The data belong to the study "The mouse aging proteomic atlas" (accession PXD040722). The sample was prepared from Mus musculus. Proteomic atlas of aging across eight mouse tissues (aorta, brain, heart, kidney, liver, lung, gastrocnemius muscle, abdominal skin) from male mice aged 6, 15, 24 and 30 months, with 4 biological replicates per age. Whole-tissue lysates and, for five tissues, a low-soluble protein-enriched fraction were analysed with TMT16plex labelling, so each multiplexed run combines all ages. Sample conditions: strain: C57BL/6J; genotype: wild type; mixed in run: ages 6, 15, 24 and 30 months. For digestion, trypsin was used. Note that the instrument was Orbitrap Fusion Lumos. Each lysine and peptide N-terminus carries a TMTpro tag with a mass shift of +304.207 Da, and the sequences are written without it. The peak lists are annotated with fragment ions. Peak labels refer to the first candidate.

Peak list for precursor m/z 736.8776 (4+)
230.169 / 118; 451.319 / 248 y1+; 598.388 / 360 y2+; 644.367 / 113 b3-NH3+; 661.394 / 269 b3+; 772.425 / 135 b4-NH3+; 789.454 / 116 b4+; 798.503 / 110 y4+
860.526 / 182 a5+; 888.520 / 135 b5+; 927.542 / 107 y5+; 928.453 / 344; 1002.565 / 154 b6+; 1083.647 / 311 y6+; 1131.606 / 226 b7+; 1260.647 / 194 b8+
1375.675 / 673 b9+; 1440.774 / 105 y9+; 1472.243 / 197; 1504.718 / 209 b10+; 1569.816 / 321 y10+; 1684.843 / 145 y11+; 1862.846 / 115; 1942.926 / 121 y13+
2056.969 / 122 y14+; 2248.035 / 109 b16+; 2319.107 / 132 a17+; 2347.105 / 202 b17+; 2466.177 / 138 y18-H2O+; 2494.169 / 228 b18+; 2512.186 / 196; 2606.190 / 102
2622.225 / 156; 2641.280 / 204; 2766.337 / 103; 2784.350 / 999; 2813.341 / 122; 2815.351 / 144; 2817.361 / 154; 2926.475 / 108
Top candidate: RAEQVNEEDENQDRETVFK
Probability: 99%
PTMs: only the fixed ones; Formula: C111[13C]14H200N32[15N]4O45; Intensity explained: 63%; Bond coverage: 14 of 18; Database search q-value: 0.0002; Organism: Mus musculus; Neutral mass: 2943.481 Da; Residues the ladder does not order: R1-E3, N11-D13